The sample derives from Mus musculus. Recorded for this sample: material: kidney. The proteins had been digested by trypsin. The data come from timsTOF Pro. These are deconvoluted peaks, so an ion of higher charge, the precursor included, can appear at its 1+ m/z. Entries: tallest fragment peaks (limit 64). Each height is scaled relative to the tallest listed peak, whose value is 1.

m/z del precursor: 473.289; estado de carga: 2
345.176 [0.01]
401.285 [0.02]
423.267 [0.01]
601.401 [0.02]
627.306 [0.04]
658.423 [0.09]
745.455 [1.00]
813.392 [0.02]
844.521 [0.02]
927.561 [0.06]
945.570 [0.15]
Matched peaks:
401.29 → y3
601.40 → y4
658.42 → y5
745.46 → y6
844.52 → y7
345.18 → b4
945.57 → precursor
Putative IDs:
  TVSGK(lac)ILR | 90%
Modified residues: lactylation on K5 | Bond coverage: 5 of 7